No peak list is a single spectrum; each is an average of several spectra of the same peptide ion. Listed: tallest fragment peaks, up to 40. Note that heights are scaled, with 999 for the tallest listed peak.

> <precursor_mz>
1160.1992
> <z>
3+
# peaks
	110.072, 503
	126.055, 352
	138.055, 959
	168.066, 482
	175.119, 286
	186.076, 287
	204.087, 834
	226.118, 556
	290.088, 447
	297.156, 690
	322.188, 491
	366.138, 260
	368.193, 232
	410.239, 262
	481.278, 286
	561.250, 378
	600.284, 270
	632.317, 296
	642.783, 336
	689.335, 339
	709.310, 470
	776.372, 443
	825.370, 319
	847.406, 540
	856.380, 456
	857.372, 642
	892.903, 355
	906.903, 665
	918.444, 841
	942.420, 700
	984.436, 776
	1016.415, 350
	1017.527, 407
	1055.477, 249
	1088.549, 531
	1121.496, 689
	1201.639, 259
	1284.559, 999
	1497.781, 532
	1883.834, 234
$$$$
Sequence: (itraq4)-FC(cam)QEFQHYPAM(ox)GGVAPQALAVAASGPGSS(ph)FR
Estimated probability: 0.80
Close rivals: (itraq4)-FC(cam)QEFQHYPAM(ox)GGVAPQALAVAASGPGS(ph)SFR (prob. 0.20)
The peaks do not settle the modification site.
Species: Mus musculus
Peak annotations for the leading candidate: imm H at 110.072 | y1 at 175.119 | internal PQ at 226.118 | internal APQ at 297.156 | y2 at 322.188 | internal APQA at 368.193 | internal PQAL at 410.239 | internal PQALA at 481.278 | b7^2+ at 561.250 | y6-H3PO4 at 632.317 | b8^2+ at 642.783 | y7-H3PO4 at 689.335 | b4 at 709.310 | y8-H3PO4 at 776.372 | y9-H3PO4 at 847.406 | b5 at 856.380 | b13^2+ at 857.372 | b14^2+ at 906.903 | y10-H3PO4 at 918.444 | b15^2+ at 942.420 | b6 at 984.436 | y10 at 1016.415 | y12-H3PO4 at 1088.549 | b7 at 1121.496 | y13-H3PO4 at 1201.639 | b8 at 1284.559 | y16-H3PO4 at 1497.781 | b15 at 1883.834

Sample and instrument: Organism of origin: Mus musculus. Ion dissociation was performed by HCD.